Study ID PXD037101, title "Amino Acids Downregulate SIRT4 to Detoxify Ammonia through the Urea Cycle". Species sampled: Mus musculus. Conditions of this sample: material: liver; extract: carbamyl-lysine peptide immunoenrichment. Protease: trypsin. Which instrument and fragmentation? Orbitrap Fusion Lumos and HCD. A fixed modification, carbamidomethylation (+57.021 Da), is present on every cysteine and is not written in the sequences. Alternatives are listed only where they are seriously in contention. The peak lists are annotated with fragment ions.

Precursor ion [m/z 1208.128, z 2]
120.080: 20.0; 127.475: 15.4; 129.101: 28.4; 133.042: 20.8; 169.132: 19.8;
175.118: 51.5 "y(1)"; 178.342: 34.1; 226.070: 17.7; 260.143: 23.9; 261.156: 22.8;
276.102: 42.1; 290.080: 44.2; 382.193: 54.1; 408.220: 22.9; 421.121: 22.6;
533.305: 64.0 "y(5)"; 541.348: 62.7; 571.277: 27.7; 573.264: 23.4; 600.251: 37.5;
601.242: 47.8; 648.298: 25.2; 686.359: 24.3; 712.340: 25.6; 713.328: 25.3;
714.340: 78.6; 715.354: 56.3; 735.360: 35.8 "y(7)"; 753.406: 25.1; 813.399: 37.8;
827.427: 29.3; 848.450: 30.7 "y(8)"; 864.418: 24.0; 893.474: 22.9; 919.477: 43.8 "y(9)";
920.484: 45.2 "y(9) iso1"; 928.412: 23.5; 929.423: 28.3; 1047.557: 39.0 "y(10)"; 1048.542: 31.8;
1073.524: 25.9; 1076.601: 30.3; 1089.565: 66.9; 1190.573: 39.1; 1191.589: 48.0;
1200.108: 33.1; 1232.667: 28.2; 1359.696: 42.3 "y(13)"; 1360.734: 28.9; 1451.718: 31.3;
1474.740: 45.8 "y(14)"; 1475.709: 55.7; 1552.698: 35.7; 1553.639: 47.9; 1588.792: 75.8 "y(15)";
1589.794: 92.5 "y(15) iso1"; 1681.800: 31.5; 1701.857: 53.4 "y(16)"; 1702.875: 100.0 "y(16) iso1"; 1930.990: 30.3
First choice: KVEEEVINDQALQALSDSLGTR
Conf.: 90%
PTMs: none
Molecular formula: C101H171N29O39
Monoisotopic mass: 2414.2289 Da
Intensity explained: 31%
From protein: Calpastatin (Cast, P51125)
Protein's organism: Mus musculus
Neutral mass: 2414.241 Da
Order not fixed by the main ion series: K1-V6, Q10-L12, S16-D17, S18-T21